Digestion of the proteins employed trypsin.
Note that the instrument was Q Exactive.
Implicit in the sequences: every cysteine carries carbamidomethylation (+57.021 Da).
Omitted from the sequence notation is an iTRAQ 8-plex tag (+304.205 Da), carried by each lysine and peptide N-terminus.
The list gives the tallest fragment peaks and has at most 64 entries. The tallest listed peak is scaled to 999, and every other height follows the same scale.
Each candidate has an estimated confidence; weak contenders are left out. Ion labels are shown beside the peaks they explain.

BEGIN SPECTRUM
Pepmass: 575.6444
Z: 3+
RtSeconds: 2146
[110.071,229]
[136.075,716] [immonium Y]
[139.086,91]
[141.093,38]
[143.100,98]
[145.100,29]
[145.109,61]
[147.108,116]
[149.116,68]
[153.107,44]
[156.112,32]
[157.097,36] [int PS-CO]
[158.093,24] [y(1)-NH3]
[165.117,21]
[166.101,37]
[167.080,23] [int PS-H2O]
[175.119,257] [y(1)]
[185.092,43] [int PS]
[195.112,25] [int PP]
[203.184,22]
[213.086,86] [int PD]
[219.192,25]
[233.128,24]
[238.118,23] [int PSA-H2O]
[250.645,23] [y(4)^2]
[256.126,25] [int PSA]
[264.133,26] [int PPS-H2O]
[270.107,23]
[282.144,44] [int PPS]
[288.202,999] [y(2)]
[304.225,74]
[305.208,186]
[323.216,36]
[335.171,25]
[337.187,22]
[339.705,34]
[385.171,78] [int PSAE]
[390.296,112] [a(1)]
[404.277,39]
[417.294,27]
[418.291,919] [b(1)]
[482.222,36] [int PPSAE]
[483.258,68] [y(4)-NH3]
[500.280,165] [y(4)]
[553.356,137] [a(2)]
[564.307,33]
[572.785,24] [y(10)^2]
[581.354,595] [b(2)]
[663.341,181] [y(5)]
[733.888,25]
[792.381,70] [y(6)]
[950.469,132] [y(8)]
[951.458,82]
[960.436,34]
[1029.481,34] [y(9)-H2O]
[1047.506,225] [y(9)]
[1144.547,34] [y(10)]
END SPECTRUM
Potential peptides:
1. LYPPSAEYPDLR - almost certain
Modifications: only the fixed ones | Backbone bonds with an ion: 9 of 11 | Neutral mass: 1723.911 Da